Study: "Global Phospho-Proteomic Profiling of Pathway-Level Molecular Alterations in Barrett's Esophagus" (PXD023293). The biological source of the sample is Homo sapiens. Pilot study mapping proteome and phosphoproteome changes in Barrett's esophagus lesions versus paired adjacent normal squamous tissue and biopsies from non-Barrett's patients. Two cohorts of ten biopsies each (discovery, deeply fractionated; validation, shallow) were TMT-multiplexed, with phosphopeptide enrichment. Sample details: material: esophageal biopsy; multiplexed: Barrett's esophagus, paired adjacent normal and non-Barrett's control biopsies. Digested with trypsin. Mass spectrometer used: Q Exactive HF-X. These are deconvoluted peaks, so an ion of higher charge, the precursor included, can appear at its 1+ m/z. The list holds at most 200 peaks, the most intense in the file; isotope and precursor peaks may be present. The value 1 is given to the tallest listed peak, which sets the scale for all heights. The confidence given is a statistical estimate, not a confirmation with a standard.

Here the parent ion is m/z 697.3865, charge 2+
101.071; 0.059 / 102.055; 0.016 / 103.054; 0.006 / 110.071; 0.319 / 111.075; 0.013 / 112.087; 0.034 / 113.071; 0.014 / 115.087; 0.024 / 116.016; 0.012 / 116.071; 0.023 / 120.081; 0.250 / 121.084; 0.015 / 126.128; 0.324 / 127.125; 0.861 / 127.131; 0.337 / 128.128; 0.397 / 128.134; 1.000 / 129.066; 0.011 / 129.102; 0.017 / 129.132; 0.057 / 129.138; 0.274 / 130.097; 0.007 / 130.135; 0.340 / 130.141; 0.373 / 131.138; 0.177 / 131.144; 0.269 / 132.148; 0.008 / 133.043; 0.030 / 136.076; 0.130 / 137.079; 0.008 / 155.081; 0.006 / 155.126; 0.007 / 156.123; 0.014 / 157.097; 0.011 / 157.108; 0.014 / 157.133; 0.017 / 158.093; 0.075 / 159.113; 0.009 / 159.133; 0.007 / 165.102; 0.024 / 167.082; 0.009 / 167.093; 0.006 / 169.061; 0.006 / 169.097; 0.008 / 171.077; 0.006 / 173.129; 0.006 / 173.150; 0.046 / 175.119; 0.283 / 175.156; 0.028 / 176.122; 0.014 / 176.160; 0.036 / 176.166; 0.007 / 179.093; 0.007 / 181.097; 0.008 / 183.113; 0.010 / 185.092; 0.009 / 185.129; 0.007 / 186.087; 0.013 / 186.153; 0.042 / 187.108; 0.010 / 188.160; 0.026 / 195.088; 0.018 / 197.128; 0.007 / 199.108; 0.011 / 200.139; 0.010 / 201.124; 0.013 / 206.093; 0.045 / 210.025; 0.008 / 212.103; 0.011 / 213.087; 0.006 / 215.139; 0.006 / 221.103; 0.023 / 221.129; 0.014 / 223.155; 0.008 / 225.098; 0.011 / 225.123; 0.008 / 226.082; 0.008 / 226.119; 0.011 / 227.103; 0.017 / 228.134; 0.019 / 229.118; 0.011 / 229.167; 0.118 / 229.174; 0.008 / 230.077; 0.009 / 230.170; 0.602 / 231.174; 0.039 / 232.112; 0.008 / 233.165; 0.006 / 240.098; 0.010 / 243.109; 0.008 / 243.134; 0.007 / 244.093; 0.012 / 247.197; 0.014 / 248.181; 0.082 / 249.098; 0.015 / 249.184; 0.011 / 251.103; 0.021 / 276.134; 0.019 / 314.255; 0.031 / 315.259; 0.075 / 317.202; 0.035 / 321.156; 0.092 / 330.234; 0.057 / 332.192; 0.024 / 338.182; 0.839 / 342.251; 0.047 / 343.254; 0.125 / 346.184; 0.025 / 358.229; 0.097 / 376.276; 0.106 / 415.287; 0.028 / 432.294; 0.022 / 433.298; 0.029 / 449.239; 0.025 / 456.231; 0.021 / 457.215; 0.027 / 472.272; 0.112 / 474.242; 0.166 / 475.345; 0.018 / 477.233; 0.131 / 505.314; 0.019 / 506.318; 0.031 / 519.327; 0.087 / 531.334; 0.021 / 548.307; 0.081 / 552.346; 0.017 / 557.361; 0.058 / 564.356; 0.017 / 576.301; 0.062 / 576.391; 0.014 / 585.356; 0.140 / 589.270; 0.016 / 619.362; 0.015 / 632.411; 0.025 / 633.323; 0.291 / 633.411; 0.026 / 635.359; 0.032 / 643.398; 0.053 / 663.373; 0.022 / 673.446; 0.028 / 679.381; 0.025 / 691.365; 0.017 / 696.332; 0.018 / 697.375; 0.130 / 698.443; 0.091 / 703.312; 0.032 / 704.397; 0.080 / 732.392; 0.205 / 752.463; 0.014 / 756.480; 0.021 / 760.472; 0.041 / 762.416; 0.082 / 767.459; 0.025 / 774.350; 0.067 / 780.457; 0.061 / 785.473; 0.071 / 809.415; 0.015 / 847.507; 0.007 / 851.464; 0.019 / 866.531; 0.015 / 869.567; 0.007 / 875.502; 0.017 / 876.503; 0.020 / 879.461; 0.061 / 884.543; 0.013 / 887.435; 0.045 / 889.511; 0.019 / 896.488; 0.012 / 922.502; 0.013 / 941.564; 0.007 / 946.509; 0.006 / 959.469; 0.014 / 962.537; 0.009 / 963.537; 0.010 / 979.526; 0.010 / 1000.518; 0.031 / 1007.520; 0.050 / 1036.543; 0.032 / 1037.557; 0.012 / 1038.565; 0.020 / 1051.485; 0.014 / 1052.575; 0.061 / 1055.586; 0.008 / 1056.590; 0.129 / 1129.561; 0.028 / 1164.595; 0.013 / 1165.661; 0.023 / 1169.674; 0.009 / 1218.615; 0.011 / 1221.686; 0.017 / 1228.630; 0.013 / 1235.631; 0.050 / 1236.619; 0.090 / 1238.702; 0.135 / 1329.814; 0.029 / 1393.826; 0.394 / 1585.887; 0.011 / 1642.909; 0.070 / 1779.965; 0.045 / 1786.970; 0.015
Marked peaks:
y1 +R	175.119
y2 +Y	338.182
y7	809.415
y8 +L	922.502
y9 +N	1036.543
b1 +[+229.1629]-Q	358.229
b2 +N	472.272
b3 +L	585.356
b5 +LS	785.473
b6 +V	884.543
b7 +G	941.564
b8 +D	1056.590
y1-H2O	157.108
y1-NH3	158.093
y2-NH3	321.156
b5-H2O	767.459
b6-H2O	866.531
a1	330.234
a3	557.361
immonium Q	101.071
immonium R-NH3	112.087
immonium Y	136.076
whole tag	230.170
reporter ion	126.128
reporter ion	127.125
reporter ion	127.131
reporter ion	128.128
reporter ion	128.134
reporter ion	129.132
reporter ion	129.138
reporter ion	130.135
reporter ion	130.141
reporter ion	131.138
reporter ion	131.144
reporter ion+i	132.148
immonium Y+i	137.079
y1+i	176.122
whole tag+i	231.174
Call: [+229.1629]-QNLLSVGDYR
Estimated probability: 99%
Formula: C58[13C]4H101N16[15N]O19; Calculated monoisotopic mass: 1392.7564 Da; Error: +1.5 ppm; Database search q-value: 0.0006; Species: Homo sapiens; Measured neutral mass: 1392.758 Da; Order not fixed by the main ion series: L4-S5